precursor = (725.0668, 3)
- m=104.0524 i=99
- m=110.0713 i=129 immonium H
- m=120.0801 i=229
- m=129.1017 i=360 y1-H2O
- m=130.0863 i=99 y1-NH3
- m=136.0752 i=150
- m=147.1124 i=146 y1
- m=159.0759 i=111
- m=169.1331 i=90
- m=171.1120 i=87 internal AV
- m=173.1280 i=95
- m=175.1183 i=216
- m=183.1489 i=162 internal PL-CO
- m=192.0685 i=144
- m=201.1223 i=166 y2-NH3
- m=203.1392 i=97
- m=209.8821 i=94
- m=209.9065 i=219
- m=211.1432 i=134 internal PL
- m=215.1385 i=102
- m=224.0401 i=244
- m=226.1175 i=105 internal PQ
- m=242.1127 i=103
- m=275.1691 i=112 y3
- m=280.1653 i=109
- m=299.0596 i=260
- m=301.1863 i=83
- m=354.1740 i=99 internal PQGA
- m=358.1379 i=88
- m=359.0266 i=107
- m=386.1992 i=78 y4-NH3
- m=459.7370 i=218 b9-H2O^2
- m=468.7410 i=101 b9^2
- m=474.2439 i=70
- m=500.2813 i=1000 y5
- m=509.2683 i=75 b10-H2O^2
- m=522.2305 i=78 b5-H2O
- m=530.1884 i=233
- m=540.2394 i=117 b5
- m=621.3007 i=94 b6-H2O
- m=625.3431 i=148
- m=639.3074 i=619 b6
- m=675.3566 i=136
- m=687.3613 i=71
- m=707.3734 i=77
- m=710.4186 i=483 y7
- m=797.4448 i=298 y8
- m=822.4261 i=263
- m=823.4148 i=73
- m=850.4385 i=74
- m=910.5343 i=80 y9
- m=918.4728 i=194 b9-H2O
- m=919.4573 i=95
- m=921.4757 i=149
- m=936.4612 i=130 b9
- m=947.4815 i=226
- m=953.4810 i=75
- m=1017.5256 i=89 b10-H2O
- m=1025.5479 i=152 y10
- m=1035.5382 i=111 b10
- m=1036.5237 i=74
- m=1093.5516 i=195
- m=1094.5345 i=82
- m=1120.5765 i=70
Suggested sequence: TEHTAVPLSVLDLSPIPQGAK - 0.99
Modified residues: none; Calculated monoisotopic mass: 2172.1790 Da; Backbone bonds with an ion: 11 of 20

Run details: Cleavage enzyme: trypsin. The mass spectrometer was Q Exactive HF.